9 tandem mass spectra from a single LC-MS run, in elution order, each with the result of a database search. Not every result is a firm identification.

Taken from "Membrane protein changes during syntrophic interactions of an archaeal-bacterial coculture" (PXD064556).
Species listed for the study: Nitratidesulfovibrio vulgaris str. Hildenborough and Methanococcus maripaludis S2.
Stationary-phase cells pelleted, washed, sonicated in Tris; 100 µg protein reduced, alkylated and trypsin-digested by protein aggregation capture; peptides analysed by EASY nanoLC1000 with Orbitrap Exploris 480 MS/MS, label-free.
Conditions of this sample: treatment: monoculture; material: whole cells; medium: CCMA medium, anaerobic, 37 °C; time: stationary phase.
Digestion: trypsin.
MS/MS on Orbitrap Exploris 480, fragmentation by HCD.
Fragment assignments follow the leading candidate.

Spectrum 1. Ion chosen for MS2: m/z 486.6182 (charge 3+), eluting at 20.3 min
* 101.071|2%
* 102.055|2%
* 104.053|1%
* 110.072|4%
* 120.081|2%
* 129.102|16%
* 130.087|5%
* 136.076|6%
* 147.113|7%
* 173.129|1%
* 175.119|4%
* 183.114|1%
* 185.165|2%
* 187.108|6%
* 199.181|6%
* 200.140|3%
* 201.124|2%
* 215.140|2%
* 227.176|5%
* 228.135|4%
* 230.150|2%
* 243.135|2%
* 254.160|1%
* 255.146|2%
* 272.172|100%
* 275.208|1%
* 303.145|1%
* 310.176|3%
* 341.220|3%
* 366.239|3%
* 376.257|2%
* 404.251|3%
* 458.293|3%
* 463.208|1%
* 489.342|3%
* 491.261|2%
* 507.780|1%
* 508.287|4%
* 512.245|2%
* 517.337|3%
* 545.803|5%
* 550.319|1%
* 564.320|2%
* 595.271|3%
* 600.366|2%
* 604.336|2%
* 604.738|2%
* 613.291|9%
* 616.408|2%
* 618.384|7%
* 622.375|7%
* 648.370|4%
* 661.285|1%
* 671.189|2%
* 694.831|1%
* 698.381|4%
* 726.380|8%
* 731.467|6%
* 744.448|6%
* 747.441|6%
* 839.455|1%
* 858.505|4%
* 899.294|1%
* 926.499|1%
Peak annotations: 102.055 = a1 | 129.102 = y1-H2O | 130.087 = y1-NH3 | 147.113 = y1 | 275.208 = y2 | 366.239 = y6++ | 376.257 = y3 | 489.342 = y4 | 512.245 = b4 | 600.366 = y5-H2O | 613.291 = b5 | 618.384 = y5 | 698.381 = a6 | 726.380 = b6 | 731.467 = y6 | 839.455 = b7
Sequences that fit:
1. ERPETILELTKK isolated at M+1, probability 99%
Modifications: none
Molecular formula: C64H113N17O21
Share of listed intensity explained: 25%
From protein: Low molecular weight phosphotyrosine protein phosphatase (MMP0488, Q6LZY5)

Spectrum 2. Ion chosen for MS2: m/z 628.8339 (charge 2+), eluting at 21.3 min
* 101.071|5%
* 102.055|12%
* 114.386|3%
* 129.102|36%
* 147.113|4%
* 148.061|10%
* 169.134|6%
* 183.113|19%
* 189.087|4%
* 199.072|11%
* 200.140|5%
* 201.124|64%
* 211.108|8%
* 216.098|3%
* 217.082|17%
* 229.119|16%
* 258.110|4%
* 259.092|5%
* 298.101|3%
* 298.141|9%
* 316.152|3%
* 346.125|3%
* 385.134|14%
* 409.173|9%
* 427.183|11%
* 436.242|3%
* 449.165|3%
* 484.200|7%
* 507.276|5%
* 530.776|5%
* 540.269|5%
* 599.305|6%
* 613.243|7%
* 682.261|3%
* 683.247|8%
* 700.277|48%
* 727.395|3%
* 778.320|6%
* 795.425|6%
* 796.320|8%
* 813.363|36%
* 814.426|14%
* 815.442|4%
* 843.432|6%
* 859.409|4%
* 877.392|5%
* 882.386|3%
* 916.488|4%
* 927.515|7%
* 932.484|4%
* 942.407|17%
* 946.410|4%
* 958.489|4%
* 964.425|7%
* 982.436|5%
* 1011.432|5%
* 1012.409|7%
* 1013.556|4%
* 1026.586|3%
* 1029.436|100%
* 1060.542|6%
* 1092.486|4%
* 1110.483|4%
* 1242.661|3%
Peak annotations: -
Sequences that fit: unknown

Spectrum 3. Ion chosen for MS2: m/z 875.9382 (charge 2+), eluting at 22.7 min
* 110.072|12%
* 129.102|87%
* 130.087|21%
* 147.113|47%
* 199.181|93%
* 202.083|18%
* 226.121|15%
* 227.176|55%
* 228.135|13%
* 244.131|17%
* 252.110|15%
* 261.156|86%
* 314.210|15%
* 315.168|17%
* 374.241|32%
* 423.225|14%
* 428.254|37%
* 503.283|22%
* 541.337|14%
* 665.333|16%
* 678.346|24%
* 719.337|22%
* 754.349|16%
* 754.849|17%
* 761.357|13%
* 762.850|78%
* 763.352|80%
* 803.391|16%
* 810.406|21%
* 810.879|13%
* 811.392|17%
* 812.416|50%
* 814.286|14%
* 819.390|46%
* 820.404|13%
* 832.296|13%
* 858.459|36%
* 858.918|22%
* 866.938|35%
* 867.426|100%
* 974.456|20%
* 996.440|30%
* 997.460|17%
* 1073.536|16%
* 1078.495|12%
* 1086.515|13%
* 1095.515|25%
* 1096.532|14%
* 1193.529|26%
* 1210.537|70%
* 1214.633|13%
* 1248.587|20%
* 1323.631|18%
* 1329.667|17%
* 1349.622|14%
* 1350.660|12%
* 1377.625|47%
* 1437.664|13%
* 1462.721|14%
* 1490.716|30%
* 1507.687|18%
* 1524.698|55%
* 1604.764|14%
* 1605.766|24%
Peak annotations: 129.102 = y1-H2O | 130.087 = y1-NH3 | 147.113 = y1 | 199.181 = a2 | 202.083 = internal SN | 227.176 = b2 | 228.135 = internal NI | 244.131 = y2-NH3 | 261.156 = y2 | 314.210 = b3 | 315.168 = internal LSN | 374.241 = y3 | 428.254 = b4 | 503.283 = y4 | 541.337 = b5 | 719.337 = y12++ | 754.349 = y13-NH3++ | 754.849 = y13-NH3++ M+1 | 762.850 = y13++ | 763.352 = y13++ M+1 | 810.879 = y14-NH3++ | 819.390 = y14++ | 866.938 = precursor-H2O++ | 867.426 = precursor-NH3++ | 996.440 = y8 | 1078.495 = y9-NH3 | 1095.515 = y9 | 1210.537 = y10 | 1248.587 = b11 | 1323.631 = y11 | 1377.625 = b12 | 1437.664 = y12 | 1462.721 = a13 | 1490.716 = b13 | 1507.687 = y13-NH3 | 1524.698 = y13 | 1604.764 = b14 | 1605.766 = b14 M+1
Sequences that fit:
1. ILSNIDVNNNEELNK, carrying a sodium ion in place of a proton (+21.982 Da) at an undetermined site, probability 90%
From protein: Phosphoenolpyruvate synthase (ppsA, Q6LY97)

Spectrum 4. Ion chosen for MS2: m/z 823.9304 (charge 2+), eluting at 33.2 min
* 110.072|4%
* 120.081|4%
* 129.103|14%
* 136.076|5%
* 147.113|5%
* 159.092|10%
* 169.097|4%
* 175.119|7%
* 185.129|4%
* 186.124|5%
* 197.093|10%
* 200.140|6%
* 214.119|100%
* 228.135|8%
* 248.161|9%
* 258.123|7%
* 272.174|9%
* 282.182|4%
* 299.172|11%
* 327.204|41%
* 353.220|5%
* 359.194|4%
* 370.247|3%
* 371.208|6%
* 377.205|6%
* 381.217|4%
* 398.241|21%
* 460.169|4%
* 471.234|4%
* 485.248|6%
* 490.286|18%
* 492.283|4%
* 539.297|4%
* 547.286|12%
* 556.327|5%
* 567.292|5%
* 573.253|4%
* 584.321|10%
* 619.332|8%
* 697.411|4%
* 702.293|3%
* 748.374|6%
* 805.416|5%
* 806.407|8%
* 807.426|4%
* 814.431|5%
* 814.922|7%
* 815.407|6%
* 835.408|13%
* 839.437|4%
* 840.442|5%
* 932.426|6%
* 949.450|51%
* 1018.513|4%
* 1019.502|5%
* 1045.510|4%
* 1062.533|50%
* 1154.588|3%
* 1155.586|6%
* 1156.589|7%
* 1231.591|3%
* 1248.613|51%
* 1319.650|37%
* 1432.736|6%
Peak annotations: 129.103 = y1-H2O | 147.113 = y1 | 159.092 = immonium W | 185.129 = internal IA | 186.124 = a2 | 197.093 = b2-NH3 | 200.140 = internal NI-CO | 214.119 = b2 | 228.135 = internal NI | 248.161 = y2 | 258.123 = internal AW | 299.172 = internal NIA | 327.204 = b3 | 359.194 = y3-H2O | 370.247 = a4 | 371.208 = internal IAW | 377.205 = y3 | 381.217 = b4-NH3 | 398.241 = b4 | 460.169 = internal NSEE | 490.286 = y4 | 556.327 = a5 | 567.292 = b5-NH3 | 584.321 = b5 | 619.332 = y5 | 697.411 = b6 | 748.374 = y6 | 814.922 = precursor-NH3++ | 835.408 = y7 | 932.426 = y8-NH3 | 949.450 = y8 | 1045.510 = y9-NH3 | 1062.533 = y9 | 1231.591 = y10-NH3 | 1248.613 = y10 | 1319.650 = y11 | 1432.736 = y12
Sequences that fit:
1. VNIAWINSEELETK isolated at M+1, probability 99%
Modifications: none
Molecular formula: C73H116N18O25
Share of listed intensity explained: 80%
From protein: CTP synthase (pyrG, Q6LYU4)

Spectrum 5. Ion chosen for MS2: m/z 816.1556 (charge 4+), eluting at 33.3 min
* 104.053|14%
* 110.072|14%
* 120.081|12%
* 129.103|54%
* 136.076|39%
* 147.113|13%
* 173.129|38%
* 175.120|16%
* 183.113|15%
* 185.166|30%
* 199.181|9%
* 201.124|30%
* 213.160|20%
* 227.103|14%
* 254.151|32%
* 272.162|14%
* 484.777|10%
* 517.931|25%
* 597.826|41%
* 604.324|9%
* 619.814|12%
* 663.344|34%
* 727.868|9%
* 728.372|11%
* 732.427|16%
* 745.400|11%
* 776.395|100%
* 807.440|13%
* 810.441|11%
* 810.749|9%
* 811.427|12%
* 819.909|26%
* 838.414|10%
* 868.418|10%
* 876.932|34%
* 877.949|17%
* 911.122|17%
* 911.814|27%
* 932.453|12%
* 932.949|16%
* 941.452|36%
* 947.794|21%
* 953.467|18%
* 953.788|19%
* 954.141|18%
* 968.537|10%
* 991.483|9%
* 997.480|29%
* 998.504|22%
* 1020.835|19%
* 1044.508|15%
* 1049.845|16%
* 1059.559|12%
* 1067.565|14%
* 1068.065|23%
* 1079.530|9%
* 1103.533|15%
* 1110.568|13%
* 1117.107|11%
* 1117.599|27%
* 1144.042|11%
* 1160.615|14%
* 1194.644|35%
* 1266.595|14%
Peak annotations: 104.053 = immonium M | 110.072 = immonium H | 136.076 = immonium Y | 173.129 = a2 | 175.120 = y1 | 183.113 = b2-H2O | 201.124 = b2 | 227.103 = internal PE | 254.151 = b3-H2O | 272.162 = b3 | 484.777 = y8++ | 517.931 = y13+++ | 597.826 = y10++ | 604.324 = y5 | 663.344 = y11++ | 727.868 = y12++ | 728.372 = y12++ M+1 | 732.427 = y6 | 776.395 = y13++ | 819.909 = y14++ | 868.418 = y15-NH3++ | 876.932 = y15++ | 932.453 = y16-H2O++ | 932.949 = y16-NH3++ | 941.452 = y16++ | 953.467 = y24+++ | 968.537 = y8 | 1020.835 = y26+++ | 1049.845 = y27+++ | 1079.530 = y18++ | 1103.533 = b10 | 1144.042 = y19++ | 1194.644 = y10 | 1266.595 = b11
Sequences that fit:
1. LSAMQDSLKEYIENSPEMPEHVKNMALR isolated at M+1, probability 85%
2. LSAM(ox)QDALKEYIENSPEMPEHVKNMALR isolated at M+1, probability 10%
Modifications: none
Molecular formula: C139H226N38O46S3
Share of listed intensity explained: 59%
From protein: Methionine--tRNA ligase (metG, Q6M0E5)

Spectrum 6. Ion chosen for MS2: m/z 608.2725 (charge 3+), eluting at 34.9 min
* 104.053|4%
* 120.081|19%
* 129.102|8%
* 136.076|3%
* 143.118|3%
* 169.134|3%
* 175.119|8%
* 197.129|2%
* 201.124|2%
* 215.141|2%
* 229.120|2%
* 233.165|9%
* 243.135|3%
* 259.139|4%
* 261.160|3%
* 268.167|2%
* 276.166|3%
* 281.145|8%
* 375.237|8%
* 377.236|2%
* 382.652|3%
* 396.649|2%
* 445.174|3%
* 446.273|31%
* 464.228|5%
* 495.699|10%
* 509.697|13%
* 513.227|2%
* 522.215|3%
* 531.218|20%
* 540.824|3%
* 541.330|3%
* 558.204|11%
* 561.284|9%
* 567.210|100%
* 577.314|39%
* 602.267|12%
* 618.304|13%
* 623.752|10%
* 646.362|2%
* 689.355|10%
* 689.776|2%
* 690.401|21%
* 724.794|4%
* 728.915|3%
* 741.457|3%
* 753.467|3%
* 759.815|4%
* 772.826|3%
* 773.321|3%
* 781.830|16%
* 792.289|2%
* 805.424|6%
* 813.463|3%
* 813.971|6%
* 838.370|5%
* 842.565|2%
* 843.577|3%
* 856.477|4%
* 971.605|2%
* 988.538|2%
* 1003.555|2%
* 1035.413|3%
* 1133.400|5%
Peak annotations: 104.053 = immonium M | 120.081 = immonium F | 136.076 = immonium Y | 175.119 = y1 | 201.124 = internal LS | 229.120 = internal DI | 233.165 = a2 | 259.139 = y2-NH3 | 261.160 = b2 | 276.166 = y2 | 375.237 = y3 | 446.273 = y4 | 577.314 = y5 | 602.267 = precursor-H2O+++ | 690.401 = y6 | 772.826 = y13-H2O++ | 773.321 = y13-NH3++ | 781.830 = y13++ | 792.289 = b6 | 805.424 = y7 | 838.370 = y14++
Sequences that fit:
1. FLSNYEPEDIMAVTR plus a calcium ion in place of two protons (+37.947 Da), site not determined, probability 90%
From protein: Small ribosomal subunit protein uS2 (rps2, Q6LZG2)

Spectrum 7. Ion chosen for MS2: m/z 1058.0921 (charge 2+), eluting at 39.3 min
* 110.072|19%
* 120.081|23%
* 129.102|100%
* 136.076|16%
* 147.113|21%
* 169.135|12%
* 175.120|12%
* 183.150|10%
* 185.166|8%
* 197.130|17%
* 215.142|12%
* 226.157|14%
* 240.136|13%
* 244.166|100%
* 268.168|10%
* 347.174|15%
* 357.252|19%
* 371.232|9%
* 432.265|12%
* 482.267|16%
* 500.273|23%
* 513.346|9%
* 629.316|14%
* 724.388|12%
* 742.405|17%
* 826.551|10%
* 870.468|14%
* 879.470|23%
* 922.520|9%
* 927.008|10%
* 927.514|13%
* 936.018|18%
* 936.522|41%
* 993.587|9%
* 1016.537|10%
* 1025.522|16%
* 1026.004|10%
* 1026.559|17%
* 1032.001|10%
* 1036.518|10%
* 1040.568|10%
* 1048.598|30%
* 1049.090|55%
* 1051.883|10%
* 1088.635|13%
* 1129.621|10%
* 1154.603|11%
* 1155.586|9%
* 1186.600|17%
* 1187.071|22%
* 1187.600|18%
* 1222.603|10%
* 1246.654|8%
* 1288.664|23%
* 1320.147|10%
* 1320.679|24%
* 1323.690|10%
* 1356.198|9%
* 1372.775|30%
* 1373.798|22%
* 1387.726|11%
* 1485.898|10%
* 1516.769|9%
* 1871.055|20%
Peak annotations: 120.081 = immonium F | 129.102 = y1-H2O | 147.113 = y1 | 215.142 = a2 | 226.157 = y2-H2O | 244.166 = y2 | 357.252 = y3 | 371.232 = b3 | 482.267 = b4-H2O | 500.273 = b4 | 629.316 = b5 | 724.388 = b6-H2O | 742.405 = b6 | 826.551 = y7 | 870.468 = b15-H2O++ | 879.470 = b15++ | 927.008 = b16-H2O++ | 927.514 = b16-NH3++ | 936.018 = b16++ | 936.522 = y16++ | 1026.559 = b9 | 1048.598 = precursor-H2O++ | 1049.090 = precursor-NH3++ | 1088.635 = y9 | 1155.586 = b10-H2O | 1288.664 = b11 | 1372.775 = y12 | 1387.726 = b12 | 1485.898 = y13 | 1516.769 = b13 | 1871.055 = b16
Sequences that fit:
1. ELKEELGNIFDVEKIIPK isolated at M+1, probability 99%
Modifications: none
Molecular formula: C97H160N22O30
Share of listed intensity explained: 64%
From protein: Conserved hypothetical Archael protein (MMP0055, Q6M162)

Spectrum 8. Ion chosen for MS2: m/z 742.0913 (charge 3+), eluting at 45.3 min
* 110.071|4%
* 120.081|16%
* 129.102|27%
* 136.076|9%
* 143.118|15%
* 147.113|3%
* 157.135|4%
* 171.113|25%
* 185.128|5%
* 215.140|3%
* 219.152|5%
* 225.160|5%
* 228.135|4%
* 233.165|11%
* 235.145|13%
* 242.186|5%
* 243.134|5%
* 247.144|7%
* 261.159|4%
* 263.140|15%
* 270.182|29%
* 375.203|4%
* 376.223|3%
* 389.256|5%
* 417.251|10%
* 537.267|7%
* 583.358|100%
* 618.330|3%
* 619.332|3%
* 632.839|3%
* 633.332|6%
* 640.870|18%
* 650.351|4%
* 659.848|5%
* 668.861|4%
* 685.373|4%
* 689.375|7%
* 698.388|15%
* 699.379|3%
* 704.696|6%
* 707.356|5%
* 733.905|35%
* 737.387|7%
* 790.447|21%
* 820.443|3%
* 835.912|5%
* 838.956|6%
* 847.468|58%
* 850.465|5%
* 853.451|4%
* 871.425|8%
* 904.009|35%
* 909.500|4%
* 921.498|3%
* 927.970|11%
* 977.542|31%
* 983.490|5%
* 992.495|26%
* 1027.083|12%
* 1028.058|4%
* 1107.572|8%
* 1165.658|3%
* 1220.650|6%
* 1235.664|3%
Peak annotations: 120.081 = immonium F | 143.118 = a2 | 157.135 = internal LA-CO | 171.113 = b2 | 185.128 = internal LA | 215.140 = internal LT | 228.135 = internal IN | 233.165 = internal FI-CO | 235.145 = y4-NH3++ | 242.186 = a3 | 243.134 = internal IE | 247.144 = internal VF | 261.159 = internal FI | 270.182 = b3 | 375.203 = internal FIN | 389.256 = a4 | 417.251 = b4 | 583.358 = y10++ | 640.870 = y11++ | 689.375 = y12-H2O++ | 698.388 = y12++ | 733.905 = y13++ | 790.447 = y14++ | 838.956 = y15-NH3++ | 847.468 = y15++ | 904.009 = y16++ | 977.542 = y17++ | 1027.083 = y18++
Sequences that fit:
1. AVVFINLADDPAIERILTPR isolated at M+1, probability 90%
Modifications: none
Molecular formula: C101H167N27O29
Share of listed intensity explained: 69%
From protein: A-type ATP synthase subunit B (atpB, Q6LYE6)

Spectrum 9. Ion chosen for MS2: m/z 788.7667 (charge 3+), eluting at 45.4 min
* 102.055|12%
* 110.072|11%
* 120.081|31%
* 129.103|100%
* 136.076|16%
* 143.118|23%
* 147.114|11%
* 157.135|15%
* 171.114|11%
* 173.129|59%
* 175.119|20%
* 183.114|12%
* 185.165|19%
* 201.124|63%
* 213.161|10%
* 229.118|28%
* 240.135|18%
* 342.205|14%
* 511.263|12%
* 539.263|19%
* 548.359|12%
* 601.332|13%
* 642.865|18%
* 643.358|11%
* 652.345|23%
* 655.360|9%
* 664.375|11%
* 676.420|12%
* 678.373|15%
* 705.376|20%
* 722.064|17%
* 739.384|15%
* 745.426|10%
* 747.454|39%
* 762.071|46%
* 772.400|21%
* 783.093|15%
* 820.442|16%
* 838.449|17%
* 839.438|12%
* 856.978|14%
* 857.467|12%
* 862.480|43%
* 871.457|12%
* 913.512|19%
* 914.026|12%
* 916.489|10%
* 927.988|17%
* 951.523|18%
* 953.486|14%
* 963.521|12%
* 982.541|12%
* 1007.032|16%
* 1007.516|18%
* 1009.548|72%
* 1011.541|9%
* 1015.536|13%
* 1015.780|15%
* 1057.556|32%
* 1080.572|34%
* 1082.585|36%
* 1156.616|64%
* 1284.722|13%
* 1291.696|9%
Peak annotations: 102.055 = immonium E | 110.072 = immonium H | 120.081 = immonium F | 173.129 = a2 | 175.119 = y1 | 183.114 = b2-H2O | 185.165 = internal VL-CO | 201.124 = b2 | 213.161 = internal VL | 342.205 = internal VLE | 511.263 = a5 | 539.263 = b5 | 548.359 = y4 | 642.865 = y10++ | 652.345 = b6 | 676.420 = y5 | 678.373 = b12++ | 722.064 = y18+++ | 739.384 = b7 | 747.454 = y6 | 783.093 = precursor-NH3+++ | 820.442 = b8-H2O | 838.449 = b8 | 856.978 = y14++ | 862.480 = y7 | 913.512 = y15++ | 951.523 = b9 | 1009.548 = y8 | 1080.572 = b10 | 1082.585 = y18++ | 1156.616 = y9 | 1284.722 = y10
Sequences that fit:
1. TVSNHISVLEKFFDAQLFLR, probability 99%
Modifications: none
Molecular formula: C110H170N28O30
Share of listed intensity explained: 58%
From protein: Transcriptional regulator, LysR Family Member (MMP1712, Q6LWJ7)